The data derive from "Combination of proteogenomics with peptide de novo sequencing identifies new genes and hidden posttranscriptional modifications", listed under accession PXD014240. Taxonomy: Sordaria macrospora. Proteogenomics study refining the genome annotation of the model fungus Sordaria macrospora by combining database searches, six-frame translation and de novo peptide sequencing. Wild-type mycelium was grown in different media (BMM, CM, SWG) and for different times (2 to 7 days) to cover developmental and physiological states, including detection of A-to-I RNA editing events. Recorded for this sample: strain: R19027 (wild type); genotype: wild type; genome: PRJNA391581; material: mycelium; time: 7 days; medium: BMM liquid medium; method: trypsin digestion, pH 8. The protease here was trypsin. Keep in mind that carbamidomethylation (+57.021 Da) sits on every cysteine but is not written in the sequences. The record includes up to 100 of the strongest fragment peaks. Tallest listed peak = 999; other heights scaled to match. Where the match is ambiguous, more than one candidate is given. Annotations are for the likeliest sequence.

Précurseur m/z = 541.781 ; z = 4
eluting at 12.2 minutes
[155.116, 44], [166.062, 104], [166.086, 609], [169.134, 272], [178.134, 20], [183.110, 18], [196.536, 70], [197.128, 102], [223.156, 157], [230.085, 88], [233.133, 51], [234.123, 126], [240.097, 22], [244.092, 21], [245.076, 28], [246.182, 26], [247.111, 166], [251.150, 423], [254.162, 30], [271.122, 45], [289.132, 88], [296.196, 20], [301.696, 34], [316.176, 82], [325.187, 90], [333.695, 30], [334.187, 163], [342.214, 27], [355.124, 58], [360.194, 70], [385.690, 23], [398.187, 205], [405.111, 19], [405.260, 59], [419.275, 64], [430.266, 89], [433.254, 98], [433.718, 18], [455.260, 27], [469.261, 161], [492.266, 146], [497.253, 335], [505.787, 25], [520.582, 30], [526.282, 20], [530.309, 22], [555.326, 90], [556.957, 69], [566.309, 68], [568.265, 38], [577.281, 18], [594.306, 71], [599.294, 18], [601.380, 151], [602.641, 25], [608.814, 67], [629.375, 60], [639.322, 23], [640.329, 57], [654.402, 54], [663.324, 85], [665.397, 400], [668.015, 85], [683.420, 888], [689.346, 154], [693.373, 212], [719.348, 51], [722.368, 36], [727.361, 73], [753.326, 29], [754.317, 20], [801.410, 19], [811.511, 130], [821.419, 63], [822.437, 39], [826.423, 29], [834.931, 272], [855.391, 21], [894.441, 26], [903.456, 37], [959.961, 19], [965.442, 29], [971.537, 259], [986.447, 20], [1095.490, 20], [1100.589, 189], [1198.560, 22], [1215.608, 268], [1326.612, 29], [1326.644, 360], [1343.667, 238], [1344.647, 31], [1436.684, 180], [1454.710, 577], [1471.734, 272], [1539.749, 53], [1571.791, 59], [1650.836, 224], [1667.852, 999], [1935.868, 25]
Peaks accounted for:
- y2, 246.182
- y4, 430.266
- y6, 683.420
- y6++, 342.214
- y7, 811.511
- y8, 971.537
- y9, 1100.589
- y10, 1215.608
- y11, 1343.667
- y12, 1471.734
- y14, 1667.852
- b2, 247.111
- b3, 360.194
- b4, 497.253
- b5, 594.306
- b6, 693.373
- b16++, 959.961
- y6-NH3++, 333.695
- y11-NH3, 1326.644
- y12-NH3, 1454.710
- y12-H2O++, 727.361
- y14-NH3, 1650.836
- y15-NH3++, 894.441
- b3-CH4SO, 296.196
- b4-CH4SO, 433.254
- b5-CH4SO, 530.309
- b6-CH4SO, 629.375
- a4, 469.261
- a5, 566.309
- internal PV-CO, 169.134
- internal PV, 197.128
- internal LH-CO, 223.156
- internal QD, 244.092
- internal DE, 245.076
- internal LH, 251.150
- internal PR, 254.162
- internal CK, 289.132
- internal PVQ, 325.187
- internal HPV, 334.187
- internal M(ox)LH, 398.187
Hits:
1) VM(ox)LHPVQQDECKPRPSVK	99%
Mods: oxidation on M2
Elemental formula: C92H154N28O28S2
Bond coverage: 13 of 17
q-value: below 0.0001
From protein: Poly(A)+ RNA export protein (SMACR_05598, A0A8S8ZHL0)
Protein positions: 338-355
Taxon: Sordaria macrospora
Precursor neutral mass: 2163.095 Da
Stretches of unproven order: V1-M2, P13-R14, P15-S16, V17-K18